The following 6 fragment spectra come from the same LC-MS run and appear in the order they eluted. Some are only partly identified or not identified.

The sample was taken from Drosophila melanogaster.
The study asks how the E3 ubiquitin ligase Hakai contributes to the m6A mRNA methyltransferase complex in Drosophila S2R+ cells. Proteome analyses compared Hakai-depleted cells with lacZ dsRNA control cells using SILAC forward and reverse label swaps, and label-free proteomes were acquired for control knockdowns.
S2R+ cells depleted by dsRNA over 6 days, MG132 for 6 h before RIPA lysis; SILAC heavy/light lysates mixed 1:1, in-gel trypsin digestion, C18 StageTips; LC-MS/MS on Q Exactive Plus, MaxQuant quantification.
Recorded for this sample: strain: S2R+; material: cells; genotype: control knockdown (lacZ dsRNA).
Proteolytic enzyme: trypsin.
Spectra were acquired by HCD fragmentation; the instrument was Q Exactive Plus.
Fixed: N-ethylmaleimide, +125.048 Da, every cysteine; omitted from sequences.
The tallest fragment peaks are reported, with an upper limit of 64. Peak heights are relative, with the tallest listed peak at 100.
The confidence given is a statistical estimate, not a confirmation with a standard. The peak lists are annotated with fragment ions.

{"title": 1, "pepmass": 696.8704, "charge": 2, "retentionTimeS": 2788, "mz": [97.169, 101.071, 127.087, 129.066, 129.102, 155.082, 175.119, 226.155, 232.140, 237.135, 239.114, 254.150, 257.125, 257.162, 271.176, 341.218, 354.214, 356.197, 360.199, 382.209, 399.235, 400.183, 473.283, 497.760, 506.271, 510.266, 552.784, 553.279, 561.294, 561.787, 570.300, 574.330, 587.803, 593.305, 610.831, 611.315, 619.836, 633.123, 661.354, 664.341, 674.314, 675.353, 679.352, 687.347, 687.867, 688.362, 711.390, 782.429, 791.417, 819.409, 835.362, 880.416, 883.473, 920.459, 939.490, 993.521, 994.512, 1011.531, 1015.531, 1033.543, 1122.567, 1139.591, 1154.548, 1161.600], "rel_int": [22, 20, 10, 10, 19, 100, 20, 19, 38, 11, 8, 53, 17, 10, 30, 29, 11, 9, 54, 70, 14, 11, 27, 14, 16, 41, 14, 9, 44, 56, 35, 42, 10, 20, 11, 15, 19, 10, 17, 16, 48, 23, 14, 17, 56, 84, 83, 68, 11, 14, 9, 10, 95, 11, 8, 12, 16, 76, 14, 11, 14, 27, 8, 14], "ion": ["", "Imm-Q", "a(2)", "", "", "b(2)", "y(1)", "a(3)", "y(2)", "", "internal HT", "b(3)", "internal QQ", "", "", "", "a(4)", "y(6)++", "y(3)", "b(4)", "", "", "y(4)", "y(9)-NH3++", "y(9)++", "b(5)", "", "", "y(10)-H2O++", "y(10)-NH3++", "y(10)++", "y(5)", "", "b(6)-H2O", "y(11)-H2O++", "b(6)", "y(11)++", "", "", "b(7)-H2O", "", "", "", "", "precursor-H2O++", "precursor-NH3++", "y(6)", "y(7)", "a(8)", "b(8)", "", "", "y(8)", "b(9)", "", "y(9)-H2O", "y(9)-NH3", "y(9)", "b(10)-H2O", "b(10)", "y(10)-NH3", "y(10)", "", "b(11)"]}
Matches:
#1 (+26)-AGVQQTAHTIQGR [very likely]
Monoisotopic mass: 1391.7270 Da | Precursor mass error: -0.5 ppm | Neutral mass: 1391.726 Da

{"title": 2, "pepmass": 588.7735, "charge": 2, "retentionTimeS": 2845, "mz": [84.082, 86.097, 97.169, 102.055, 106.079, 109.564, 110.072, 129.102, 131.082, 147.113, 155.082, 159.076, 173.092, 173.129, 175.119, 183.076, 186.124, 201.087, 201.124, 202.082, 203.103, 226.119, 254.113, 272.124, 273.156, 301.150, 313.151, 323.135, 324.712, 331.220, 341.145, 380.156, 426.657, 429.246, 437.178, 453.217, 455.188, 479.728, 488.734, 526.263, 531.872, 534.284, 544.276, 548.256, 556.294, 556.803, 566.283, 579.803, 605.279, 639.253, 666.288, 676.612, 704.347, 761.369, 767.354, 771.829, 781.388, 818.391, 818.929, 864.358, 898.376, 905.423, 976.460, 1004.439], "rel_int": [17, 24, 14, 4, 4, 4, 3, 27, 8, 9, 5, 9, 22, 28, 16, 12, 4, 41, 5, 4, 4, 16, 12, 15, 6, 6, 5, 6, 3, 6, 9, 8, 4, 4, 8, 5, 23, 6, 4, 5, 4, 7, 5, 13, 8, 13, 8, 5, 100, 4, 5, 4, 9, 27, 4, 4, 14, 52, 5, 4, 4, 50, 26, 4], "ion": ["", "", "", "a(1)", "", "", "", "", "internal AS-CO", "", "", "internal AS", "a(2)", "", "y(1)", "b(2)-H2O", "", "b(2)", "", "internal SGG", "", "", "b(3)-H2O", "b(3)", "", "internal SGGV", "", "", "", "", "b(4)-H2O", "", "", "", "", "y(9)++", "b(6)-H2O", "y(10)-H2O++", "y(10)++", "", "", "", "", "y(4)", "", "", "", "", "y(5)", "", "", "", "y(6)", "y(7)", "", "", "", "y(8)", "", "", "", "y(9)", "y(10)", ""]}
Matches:
#1 EAASGGVGGNW(ox)R [likely]
Neutral mass: 1175.532 Da

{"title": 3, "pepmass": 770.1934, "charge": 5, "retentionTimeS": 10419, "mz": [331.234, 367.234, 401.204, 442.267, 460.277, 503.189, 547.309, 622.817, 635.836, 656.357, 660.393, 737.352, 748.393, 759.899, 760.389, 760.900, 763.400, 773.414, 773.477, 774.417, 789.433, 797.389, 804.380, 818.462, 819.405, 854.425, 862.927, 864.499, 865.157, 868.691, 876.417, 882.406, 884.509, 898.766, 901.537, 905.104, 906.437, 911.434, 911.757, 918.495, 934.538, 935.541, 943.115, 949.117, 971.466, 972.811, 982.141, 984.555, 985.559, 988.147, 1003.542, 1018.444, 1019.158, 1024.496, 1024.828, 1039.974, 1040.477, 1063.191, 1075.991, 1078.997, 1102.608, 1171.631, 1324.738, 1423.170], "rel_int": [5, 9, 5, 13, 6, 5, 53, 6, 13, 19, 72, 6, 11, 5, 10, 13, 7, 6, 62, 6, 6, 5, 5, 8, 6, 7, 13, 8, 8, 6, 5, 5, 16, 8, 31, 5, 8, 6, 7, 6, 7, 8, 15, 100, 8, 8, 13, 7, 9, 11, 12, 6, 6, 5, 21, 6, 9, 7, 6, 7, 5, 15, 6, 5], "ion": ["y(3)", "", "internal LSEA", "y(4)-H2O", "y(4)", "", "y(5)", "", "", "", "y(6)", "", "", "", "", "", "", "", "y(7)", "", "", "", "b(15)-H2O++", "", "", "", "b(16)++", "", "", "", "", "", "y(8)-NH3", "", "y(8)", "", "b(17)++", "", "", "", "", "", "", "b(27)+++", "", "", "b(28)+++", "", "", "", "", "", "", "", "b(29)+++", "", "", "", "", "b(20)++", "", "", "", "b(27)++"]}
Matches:
#1 LSGSQDLLDHKEQSSVSETDKGISSTDVQLLSEALK picked at isotope +2 [very likely]
Molecular formula: C161H270N44O64 | Monoisotopic mass: 3843.9226 Da | Neutral mass: 3845.931 Da (M+2 peak)

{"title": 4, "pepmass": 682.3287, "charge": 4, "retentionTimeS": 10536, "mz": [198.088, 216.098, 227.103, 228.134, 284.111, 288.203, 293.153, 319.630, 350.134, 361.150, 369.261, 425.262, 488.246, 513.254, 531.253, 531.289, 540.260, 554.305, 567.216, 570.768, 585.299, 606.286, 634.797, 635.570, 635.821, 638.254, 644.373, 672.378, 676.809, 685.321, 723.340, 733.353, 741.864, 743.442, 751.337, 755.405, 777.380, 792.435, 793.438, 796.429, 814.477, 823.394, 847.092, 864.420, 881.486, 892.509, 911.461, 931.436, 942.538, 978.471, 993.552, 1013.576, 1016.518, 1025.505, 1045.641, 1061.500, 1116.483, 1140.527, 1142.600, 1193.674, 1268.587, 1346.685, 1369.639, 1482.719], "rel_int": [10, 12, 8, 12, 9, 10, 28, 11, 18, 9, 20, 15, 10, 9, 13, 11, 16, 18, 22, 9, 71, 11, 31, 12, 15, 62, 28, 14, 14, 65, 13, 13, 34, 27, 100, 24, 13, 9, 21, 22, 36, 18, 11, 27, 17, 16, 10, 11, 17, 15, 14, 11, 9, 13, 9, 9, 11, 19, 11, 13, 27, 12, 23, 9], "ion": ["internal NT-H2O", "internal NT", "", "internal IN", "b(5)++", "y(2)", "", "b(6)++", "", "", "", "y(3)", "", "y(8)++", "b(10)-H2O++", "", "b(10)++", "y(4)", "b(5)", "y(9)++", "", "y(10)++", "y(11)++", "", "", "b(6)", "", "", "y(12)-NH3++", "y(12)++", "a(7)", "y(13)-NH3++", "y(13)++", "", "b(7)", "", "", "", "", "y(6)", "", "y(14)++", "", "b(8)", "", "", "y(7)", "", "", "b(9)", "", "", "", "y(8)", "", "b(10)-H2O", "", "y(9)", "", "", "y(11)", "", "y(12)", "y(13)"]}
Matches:
#1 HGENEAIINTYLTGADNDLEEHIR picked at isotope +2 [near certain]
Molecular formula: C115H178N34O43 | Monoisotopic mass: 2723.2787 Da | Neutral mass: 2725.286 Da (M+2 peak)

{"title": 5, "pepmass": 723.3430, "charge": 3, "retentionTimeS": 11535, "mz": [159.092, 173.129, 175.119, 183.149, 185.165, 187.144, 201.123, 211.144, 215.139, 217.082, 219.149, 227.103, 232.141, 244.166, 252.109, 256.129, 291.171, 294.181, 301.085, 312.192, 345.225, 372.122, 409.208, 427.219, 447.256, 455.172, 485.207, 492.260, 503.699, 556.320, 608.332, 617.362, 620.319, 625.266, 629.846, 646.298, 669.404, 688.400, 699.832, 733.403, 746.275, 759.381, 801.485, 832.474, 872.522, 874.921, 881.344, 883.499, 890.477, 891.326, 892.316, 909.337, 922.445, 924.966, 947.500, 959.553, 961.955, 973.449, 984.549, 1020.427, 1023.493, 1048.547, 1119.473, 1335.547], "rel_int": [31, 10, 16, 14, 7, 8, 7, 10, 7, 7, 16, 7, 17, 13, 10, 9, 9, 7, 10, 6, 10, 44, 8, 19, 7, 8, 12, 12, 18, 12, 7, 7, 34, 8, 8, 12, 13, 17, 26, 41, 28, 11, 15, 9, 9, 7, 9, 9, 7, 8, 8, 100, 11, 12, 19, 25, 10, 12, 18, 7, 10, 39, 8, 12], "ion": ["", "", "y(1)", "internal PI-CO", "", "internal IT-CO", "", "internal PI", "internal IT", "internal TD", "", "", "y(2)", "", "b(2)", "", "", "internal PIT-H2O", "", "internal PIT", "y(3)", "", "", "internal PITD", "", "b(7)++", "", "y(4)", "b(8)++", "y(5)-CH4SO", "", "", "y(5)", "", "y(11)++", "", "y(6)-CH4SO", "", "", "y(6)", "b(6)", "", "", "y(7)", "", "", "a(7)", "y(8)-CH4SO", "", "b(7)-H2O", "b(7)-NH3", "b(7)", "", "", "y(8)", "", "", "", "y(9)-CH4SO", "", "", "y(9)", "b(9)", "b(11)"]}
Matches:
#1 NHSYEDYPITDVLQM(ox)IGR picked at isotope +1 [near certain]
Molecular formula: C94H143N25O32S | Monoisotopic mass: 2166.0052 Da | Neutral mass: 2167.007 Da (M+1 peak)

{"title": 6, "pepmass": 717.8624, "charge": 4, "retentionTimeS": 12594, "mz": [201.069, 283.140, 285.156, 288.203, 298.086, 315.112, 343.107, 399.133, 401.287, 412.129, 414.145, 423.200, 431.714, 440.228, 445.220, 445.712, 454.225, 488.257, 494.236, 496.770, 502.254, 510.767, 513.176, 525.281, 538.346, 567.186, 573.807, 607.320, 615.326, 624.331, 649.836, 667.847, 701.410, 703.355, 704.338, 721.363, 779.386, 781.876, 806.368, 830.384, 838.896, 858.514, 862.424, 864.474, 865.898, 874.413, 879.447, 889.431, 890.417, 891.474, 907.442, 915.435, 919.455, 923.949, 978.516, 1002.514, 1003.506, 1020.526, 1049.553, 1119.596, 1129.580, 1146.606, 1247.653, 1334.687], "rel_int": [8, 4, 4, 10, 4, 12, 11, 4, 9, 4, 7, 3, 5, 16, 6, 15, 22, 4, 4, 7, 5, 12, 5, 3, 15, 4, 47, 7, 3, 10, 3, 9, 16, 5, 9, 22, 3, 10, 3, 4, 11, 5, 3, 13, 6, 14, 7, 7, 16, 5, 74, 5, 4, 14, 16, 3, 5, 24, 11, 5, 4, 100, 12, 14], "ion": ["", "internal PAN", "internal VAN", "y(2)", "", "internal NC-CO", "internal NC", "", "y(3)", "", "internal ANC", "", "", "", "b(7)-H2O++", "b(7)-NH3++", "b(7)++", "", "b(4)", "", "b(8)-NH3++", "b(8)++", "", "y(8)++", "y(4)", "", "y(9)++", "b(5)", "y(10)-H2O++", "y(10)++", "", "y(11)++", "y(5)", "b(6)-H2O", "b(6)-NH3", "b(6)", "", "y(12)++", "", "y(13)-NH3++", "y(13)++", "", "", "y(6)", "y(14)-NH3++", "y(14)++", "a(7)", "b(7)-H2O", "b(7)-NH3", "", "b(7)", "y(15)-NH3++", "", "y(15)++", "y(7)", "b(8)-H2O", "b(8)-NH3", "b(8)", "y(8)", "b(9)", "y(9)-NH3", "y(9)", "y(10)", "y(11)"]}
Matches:
#1 QLHDINWIVANCSTPANYYHILR picked at isotope +2 [near certain]
Molecular formula: C130H192N36O36S | Monoisotopic mass: 2865.4021 Da | Neutral mass: 2867.420 Da (M+2 peak)